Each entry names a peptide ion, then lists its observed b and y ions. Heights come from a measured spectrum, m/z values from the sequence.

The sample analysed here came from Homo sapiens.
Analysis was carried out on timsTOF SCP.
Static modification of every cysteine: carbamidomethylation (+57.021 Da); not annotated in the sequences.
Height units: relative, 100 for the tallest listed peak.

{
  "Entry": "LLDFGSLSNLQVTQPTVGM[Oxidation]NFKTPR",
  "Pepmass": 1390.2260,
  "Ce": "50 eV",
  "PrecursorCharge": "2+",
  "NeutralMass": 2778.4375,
  "peak_list": [[272.172, 96, "y(2)"], [373.219, 50, "y(3)"], [501.314, 53, "y(4)"], [546.292, 100, "b(5)"], [633.324, 31, "b(6)"], [648.383, 22, "y(5)"], [746.408, 61, "b(7)"], [762.426, 41, "y(6)"], [947.483, 35, "b(9)"], [966.483, 38, "y(8)"], [1060.567, 55, "b(10)"], [1263.651, 26, "y(11)"], [1287.694, 46, "b(12)"], [1391.710, 29, "y(12)"], [1492.758, 12, "y(13)"]]
}

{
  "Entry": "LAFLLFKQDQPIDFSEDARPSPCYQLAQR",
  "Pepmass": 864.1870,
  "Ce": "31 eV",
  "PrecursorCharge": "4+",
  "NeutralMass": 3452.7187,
  "peak_list": [[303.178, 48, "y(2)"], [332.197, 36, "b(3)"], [374.215, 78, "y(3)"], [417.268, 53, "b(7)++"], [445.281, 51, "b(4)"], [487.299, 26, "y(4)"], [538.811, 74, "b(9)++"], [558.365, 33, "b(5)"], [602.840, 100, "b(10)++"], [610.298, 52, "y(10)++"], [615.357, 45, "y(5)"], [651.366, 63, "b(11)++"], [705.433, 22, "b(6)"], [707.908, 79, "b(12)++"], [723.867, 77, "y(12)++"], [778.421, 16, "y(6)"], [781.381, 34, "y(13)++"], [845.902, 38, "y(14)++"], [882.472, 38, "b(15)++"], [962.952, 39, "y(16)++"], [1004.507, 90, "b(17)++"], [1020.466, 46, "y(17)++"], [1035.504, 48, "y(8)"], [1076.614, 35, "b(9)"], [1204.672, 28, "b(10)"]]
}

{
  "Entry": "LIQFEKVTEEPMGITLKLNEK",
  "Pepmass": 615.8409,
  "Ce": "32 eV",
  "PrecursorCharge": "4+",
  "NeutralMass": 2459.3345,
  "peak_list": [[276.155, 43, "y(2)"], [355.234, 38, "b(3)"], [390.198, 42, "y(3)"], [423.258, 76, "y(7)++"], [479.800, 78, "y(8)++"], [502.302, 31, "b(4)"], [503.282, 56, "y(4)"], [508.311, 66, "y(9)++"], [573.831, 34, "y(10)++"], [622.358, 100, "y(11)++"], [631.345, 9, "b(5)"], [631.377, 85, "y(5)"], [686.879, 62, "y(12)++"], [744.461, 30, "y(6)"], [751.882, 8, "b(13)++"], [759.440, 17, "b(6)"], [801.924, 40, "y(14)++"], [845.509, 53, "y(7)"], [851.458, 39, "y(15)++"], [858.508, 7, "b(7)"], [958.593, 34, "y(8)"], [1015.615, 33, "y(9)"]]
}

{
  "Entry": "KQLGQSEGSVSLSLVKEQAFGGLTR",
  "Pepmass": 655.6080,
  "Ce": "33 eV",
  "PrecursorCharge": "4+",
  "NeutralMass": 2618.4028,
  "peak_list": [[257.161, 26, "b(2)"], [370.245, 18, "b(3)"], [386.203, 52, "b(7)++"], [389.251, 17, "y(3)"], [446.272, 41, "y(4)"], [489.754, 100, "y(9)++"], [503.294, 65, "y(5)"], [551.280, 54, "b(11)++"], [553.801, 28, "y(10)++"], [555.325, 60, "b(5)"], [603.336, 61, "y(11)++"], [607.822, 51, "b(12)++"], [642.357, 32, "b(6)"], [659.878, 65, "y(12)++"], [703.394, 68, "y(13)++"], [721.399, 14, "y(7)"], [757.415, 23, "b(15)++"], [759.936, 35, "y(14)++"], [771.400, 29, "b(7)"], [803.452, 31, "y(15)++"], [849.458, 14, "y(8)"], [915.453, 47, "b(9)"], [925.013, 40, "y(18)++"], [978.500, 32, "y(9)"], [1014.521, 7, "b(10)"], [1101.553, 39, "b(11)"], [1106.595, 20, "y(10)"], [1205.664, 7, "y(11)"]]
}

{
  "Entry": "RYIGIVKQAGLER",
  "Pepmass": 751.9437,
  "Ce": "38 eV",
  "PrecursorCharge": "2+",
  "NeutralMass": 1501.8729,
  "peak_list": [[433.256, 49, "b(3)"], [545.304, 90, "y(5)"], [603.361, 100, "b(5)"], [673.363, 60, "y(6)"], [702.430, 15, "b(6)"], [801.458, 41, "y(7)"], [900.526, 32, "y(8)"], [1070.632, 35, "y(10)"], [1183.716, 60, "y(11)"], [1328.769, 75, "b(12)"]]
}

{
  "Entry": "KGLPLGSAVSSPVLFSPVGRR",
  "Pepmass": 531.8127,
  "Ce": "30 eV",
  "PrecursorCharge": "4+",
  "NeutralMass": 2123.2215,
  "peak_list": [[299.208, 39, "b(3)"], [327.203, 45, "b(7)++"], [396.261, 32, "b(4)"], [409.735, 59, "y(7)++"], [466.277, 42, "y(8)++"], [509.345, 31, "b(5)"], [515.811, 32, "y(9)++"], [564.338, 64, "y(10)++"], [566.366, 38, "b(6)"], [584.363, 33, "y(5)"], [597.348, 53, "b(13)++"], [607.854, 31, "y(11)++"], [651.370, 56, "y(12)++"], [653.398, 63, "b(7)"], [653.890, 36, "b(14)++"], [671.395, 23, "y(6)"], [700.904, 38, "y(13)++"], [724.435, 100, "b(8)"], [736.423, 42, "y(14)++"], [770.940, 27, "b(16)++"], [779.939, 48, "y(15)++"], [808.449, 60, "y(16)++"], [818.463, 23, "y(7)"], [819.467, 23, "b(17)++"], [823.504, 32, "b(9)"], [910.536, 17, "b(10)"], [931.547, 27, "y(8)"], [997.568, 16, "b(11)"], [1030.616, 23, "y(9)"]]
}

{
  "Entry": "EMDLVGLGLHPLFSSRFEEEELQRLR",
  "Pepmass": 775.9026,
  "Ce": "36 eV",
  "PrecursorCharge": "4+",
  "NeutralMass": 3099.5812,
  "peak_list": [[261.090, 50, "b(2)"], [288.203, 42, "y(2)"], [343.227, 100, "y(5)++"], [376.117, 96, "b(3)"], [407.748, 60, "y(6)++"], [489.201, 79, "b(4)"], [572.363, 53, "y(4)"], [588.270, 23, "b(5)"], [601.312, 40, "y(9)++"], [645.291, 37, "b(6)"], [674.846, 96, "y(10)++"], [685.447, 25, "y(5)"], [755.392, 71, "b(14)++"], [758.375, 50, "b(7)"], [814.489, 41, "y(6)"], [815.397, 9, "b(8)"], [839.929, 44, "y(13)++"], [913.463, 94, "y(14)++"], [928.481, 17, "b(9)"], [1018.532, 48, "y(16)++"], [1079.536, 20, "b(19)++"], [1087.061, 19, "y(17)++"]]
}

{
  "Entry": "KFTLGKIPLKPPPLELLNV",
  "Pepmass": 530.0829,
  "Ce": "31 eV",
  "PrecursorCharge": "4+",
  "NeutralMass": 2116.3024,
  "peak_list": [[232.129, 66, "y(2)"], [276.171, 17, "b(2)"], [338.213, 56, "b(6)++"], [377.218, 47, "b(3)"], [394.755, 66, "b(7)++"], [490.302, 56, "b(4)"], [499.823, 100, "b(9)++"], [547.324, 47, "b(5)"], [660.924, 49, "b(12)++"], [675.419, 46, "b(6)"], [765.992, 34, "b(14)++"], [788.503, 19, "b(7)"], [830.513, 78, "b(15)++"], [885.556, 31, "b(8)"], [887.055, 41, "b(16)++"]]
}

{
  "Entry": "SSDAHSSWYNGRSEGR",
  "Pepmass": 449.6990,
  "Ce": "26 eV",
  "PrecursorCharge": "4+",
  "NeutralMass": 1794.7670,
  "peak_list": [[232.140, 70, "y(2)"], [290.098, 45, "b(3)"], [331.172, 53, "y(6)++"], [361.183, 57, "y(3)"], [388.194, 79, "y(7)++"], [469.726, 63, "y(8)++"], [562.765, 100, "y(9)++"], [585.226, 32, "b(6)"], [606.281, 57, "y(10)++"], [649.797, 77, "y(11)++"], [661.338, 78, "y(6)"], [718.327, 66, "y(12)++"], [811.359, 22, "y(14)++"]]
}

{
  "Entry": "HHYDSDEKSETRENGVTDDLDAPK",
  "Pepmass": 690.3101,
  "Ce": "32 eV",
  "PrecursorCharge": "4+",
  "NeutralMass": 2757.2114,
  "peak_list": [[244.166, 36, "y(2)"], [272.160, 22, "y(5)++"], [275.125, 100, "b(2)"], [315.203, 34, "y(3)"], [378.141, 76, "b(6)++"], [438.188, 43, "b(3)"], [543.314, 49, "y(5)"], [553.215, 60, "b(4)"], [658.341, 32, "y(6)"], [715.350, 17, "y(13)++"], [755.274, 43, "b(6)"], [765.873, 67, "y(14)++"], [773.368, 55, "y(7)"], [873.911, 63, "y(16)++"], [874.415, 52, "y(8)"], [884.317, 18, "b(7)"], [973.484, 55, "y(9)"], [1103.509, 46, "y(20)++"]]
}

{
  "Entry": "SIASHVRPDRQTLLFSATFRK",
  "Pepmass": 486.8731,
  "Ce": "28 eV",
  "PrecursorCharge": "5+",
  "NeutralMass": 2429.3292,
  "peak_list": [[276.169, 72, "y(4)++"], [303.214, 87, "y(2)"], [428.737, 57, "y(7)++"], [450.282, 76, "y(3)"], [485.279, 94, "y(8)++"], [551.330, 100, "y(4)"], [595.320, 30, "b(6)"], [622.367, 94, "y(5)"], [656.375, 9, "y(11)++"], [709.399, 92, "y(6)"], [791.939, 11, "y(13)++"], [856.468, 21, "y(7)"]]
}

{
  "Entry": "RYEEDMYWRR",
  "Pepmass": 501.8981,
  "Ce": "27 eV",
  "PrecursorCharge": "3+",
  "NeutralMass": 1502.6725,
  "peak_list": [[320.172, 21, "b(2)"], [340.685, 25, "y(4)++"], [347.146, 24, "b(5)++"], [406.205, 100, "y(5)++"], [449.214, 28, "b(3)"], [463.719, 23, "y(6)++"], [517.299, 16, "y(3)"], [528.240, 22, "y(7)++"], [578.257, 15, "b(4)"], [592.761, 23, "y(8)++"], [665.288, 26, "b(9)++"], [674.293, 31, "y(9)++"], [680.363, 28, "y(4)"], [693.284, 57, "b(5)"], [824.324, 26, "b(6)"], [987.388, 9, "b(7)"], [1055.473, 8, "y(7)"]]
}